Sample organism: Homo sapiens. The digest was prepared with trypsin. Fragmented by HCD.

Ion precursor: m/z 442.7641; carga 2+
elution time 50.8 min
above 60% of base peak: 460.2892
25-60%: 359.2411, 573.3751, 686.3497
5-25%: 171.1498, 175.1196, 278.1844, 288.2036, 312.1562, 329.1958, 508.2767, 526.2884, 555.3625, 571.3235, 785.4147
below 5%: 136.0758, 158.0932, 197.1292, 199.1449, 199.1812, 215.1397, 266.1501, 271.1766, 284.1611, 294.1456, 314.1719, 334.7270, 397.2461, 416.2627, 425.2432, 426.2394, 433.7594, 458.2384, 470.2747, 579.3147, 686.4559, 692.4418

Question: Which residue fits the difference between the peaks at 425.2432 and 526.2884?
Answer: The match is threonine (T): gap 101.0452, residue mass 101.0477.

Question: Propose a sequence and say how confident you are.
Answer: [-17.0265]-QSLLTAIR [firm]

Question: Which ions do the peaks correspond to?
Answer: 158.0932 = y1-17, 175.1196 = y1, 197.1292 = int. LT-18, 215.1397 = int. LT, 271.1766 = y2-17, 278.1844 = y5-18^2, 284.1611 = a3, 288.2036 = y2, 294.1456 = b3-18, 312.1562 = b3, 334.7270 = y6-18^2, 359.2411 = y3, 397.2461 = a4, 425.2432 = b4, 433.7594 = precursor-18^2, 460.2892 = y4, 508.2767 = b5-18, 526.2884 = b5, 555.3625 = y5-18, 573.3751 = y5, 579.3147 = b6-18, 686.4559 = y6